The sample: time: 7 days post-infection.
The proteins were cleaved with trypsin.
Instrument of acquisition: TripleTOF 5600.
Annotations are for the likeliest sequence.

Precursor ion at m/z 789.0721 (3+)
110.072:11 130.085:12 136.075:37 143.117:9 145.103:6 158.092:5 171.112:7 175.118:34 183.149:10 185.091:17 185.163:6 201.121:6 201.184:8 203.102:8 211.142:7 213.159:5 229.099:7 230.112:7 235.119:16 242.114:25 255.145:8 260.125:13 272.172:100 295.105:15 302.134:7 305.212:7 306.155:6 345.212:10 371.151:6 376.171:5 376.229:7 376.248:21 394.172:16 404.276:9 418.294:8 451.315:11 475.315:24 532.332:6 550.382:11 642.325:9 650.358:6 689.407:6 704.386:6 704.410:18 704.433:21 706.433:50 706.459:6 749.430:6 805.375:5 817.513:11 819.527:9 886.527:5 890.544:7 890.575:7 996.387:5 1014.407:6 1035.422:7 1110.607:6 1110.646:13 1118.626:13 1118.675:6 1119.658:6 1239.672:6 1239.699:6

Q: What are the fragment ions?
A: 175.118 y1; 272.172 y2; 642.325 y6; 805.375 y7; 1035.422 y9; 376.248 b1; 475.315 b2; 704.433 b4; 817.513 b5; 1118.626 b8; 158.092 y1-NH3; 255.145 y2-NH3; 886.527 b6-H2O; 302.134 int. SVD; 136.075 imm. Y; 305.212 cleaved tag

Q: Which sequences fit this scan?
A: [iTRAQ8plex]-AVTQISVDLVDDYPASDPR - 0.99

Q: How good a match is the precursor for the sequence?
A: The theoretical m/z is 789.0778, which gives an error of -7.2 ppm.

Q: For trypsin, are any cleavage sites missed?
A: None were missed.